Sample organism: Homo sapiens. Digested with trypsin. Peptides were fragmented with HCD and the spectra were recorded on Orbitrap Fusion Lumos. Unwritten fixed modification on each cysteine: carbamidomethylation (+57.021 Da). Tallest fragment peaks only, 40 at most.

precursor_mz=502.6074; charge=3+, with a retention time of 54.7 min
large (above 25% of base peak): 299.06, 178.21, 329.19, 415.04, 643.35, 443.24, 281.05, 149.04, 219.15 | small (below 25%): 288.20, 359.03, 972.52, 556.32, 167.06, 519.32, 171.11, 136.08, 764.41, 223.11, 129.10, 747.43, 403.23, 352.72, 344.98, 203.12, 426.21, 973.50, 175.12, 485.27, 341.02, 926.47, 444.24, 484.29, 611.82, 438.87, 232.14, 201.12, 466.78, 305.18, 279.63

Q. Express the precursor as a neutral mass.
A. Applying (m/z − 1.00728) × 3 yields 1504.800 Da.

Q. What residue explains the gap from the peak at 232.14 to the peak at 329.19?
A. The spacing of 97.05 matches proline (P), whose residue mass is 97.05.

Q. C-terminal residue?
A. Residue: arginine (R).

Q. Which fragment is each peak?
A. 136.08: imm(Y), 171.11: b2, 175.12: y1, 232.14: y2, 329.19: y3, 426.21: y4-NH3, 443.24: y4, 556.32: y5, 611.82: y10(2+), 643.35: y6, 972.52: y8

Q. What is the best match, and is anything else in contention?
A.
  LGLSYSK(gg)SLNPGR (prob. 99%)

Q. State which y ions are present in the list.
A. y1, y2, y3, y4, y5, y6, y8 and y10.

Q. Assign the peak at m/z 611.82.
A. For m/z 611.82, the assignment is y10(2+): the last 10 residues (SYSKSLNPGR), charge 2+.

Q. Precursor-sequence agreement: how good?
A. We calculate m/z 502.6072, so the error is +0.4 ppm.